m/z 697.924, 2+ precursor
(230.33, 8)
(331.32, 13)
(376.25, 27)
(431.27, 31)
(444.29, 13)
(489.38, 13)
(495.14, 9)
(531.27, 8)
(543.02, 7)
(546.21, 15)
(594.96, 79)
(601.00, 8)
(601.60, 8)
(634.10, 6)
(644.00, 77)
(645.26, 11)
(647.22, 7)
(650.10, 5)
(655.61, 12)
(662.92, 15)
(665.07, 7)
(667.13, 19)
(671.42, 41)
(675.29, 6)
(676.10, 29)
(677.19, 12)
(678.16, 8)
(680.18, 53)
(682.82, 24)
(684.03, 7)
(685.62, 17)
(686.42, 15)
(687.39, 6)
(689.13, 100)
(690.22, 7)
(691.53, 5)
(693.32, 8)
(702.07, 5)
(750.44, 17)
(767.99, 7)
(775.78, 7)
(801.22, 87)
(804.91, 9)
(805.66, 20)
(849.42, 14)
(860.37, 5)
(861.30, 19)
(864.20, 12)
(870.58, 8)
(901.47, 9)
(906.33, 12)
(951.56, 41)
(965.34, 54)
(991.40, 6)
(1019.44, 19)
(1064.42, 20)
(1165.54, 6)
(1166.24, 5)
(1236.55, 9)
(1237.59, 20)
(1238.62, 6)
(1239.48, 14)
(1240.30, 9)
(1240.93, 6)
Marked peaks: 376.25 y1 | 489.38 y2 | 546.21 y3 | 693.32 y4 | 750.44 y5 | 951.56 y7 | 1064.42 y8 | 331.32 b1 | 444.29 b2 | 531.27 b3 | 645.26 b4 | 849.42 b6 | 906.33 b7 | 1019.44 b8 | 689.13 precursor-H2O(2+)
Proposed sequence: (+229.16)-TISNGFGLK(+229.16) (very high, 99%)
Modified residues: a TMT 6/10/11-plex tag on the N-terminus and a TMT 6/10/11-plex tag on K9
Molecular formula: C58[13C]8H109N13[15N]2O17
Cleavages seen: 8 of 8
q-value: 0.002
Measured neutral mass: 1393.833 Da
Residues the ladder does not order: none

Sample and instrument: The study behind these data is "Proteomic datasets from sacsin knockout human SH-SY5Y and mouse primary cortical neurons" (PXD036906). Species sampled: Mus musculus. Protease: trypsin. Fragmentation = CID. Fragment masses are of low resolution, good to about 0.5 m/z.